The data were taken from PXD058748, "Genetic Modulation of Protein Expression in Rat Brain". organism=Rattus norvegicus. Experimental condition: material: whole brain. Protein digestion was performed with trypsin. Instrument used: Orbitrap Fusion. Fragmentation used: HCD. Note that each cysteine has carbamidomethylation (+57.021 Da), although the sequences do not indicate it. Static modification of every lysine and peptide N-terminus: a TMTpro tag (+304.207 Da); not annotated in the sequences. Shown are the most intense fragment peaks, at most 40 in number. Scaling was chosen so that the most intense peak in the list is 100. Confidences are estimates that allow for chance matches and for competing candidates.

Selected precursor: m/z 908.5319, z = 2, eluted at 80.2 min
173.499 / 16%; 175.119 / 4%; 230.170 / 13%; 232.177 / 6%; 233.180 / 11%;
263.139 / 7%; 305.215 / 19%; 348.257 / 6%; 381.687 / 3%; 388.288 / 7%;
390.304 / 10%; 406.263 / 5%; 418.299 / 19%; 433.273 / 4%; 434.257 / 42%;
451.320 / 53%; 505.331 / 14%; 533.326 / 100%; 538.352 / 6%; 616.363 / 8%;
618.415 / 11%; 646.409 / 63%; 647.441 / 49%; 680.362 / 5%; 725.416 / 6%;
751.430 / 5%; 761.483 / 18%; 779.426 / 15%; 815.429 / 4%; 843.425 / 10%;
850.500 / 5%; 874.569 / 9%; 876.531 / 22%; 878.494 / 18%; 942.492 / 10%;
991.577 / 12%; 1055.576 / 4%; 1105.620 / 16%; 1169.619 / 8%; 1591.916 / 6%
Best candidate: LDM[Oxidation]YVLNPVK
Certainty: high
Chemical formula: C71[13C]14H140N14[15N]4O22S | Calculated mass: 1815.0461 Da | Error: +1.7 ppm | Share of listed intensity explained: 66% | Backbone bonds with an ion: 8 of 9 | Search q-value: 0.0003 | Measured neutral mass: 1815.049 Da
Explained peaks: 263.139 (internal YV), 305.215 (cleaved tag), 390.304 (a1), 418.299 (b1), 451.320 (y1), 505.331 (a2), 533.326 (b2), 616.363 (b3-64), 647.441 (y3), 680.362 (b3), 761.483 (y4), 779.426 (b4-64), 815.429 (a4), 843.425 (b4), 874.569 (y5), 876.531 (precursor-64^2+), 878.494 (b5-64), 942.492 (b5), 991.577 (b6-64), 1055.576 (b6), 1105.620 (b7-64), 1169.619 (b7)